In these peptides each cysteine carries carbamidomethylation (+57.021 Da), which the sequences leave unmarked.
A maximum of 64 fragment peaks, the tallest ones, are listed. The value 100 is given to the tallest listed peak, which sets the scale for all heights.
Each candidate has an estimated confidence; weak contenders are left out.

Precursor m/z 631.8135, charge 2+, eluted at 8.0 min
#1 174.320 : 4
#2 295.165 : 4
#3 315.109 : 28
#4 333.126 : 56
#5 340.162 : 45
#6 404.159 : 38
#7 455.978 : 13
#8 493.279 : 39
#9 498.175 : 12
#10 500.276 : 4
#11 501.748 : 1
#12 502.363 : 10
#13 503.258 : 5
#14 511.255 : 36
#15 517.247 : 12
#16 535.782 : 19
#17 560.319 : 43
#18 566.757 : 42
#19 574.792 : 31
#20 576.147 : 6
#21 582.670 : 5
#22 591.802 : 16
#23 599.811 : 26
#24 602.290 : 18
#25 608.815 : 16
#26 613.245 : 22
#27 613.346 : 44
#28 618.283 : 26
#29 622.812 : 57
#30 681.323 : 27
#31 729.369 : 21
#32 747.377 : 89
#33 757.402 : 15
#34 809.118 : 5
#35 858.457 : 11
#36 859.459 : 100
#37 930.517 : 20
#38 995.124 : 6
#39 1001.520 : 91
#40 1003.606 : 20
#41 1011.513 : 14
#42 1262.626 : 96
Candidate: NM(ox)AALDAADRAK 99%
Mods: oxidation on M2
Monoisotopic mass: 1261.6085 Da
Protein: CDP-diacylglycerol--inositol 3-phosphatidyltransferase (Cdipt, Q8VDP6)
Residues: 200-211
Stretches of unproven order: D6-A7, A8-K12
Explained peaks: b3-H2O = 315.109; b3 = 333.126; b4-CH4SO = 340.162; b4 = 404.159; b5 = 517.247; y5 = 560.319; y11++ = 574.792; precursor-CH4SO++ = 599.811; y6-H2O = 613.346; precursor-H2O++ = 622.812; y8 = 859.459; y9 = 930.517; y10 = 1001.520; precursor = 1262.626

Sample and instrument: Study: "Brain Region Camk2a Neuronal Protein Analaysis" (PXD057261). The sample under study is from Mus musculus. Sample details: extract: BONCAT-labelled protein enrichment (DBCO beads). Digestion: trypsin. MS used: timsTOF Pro.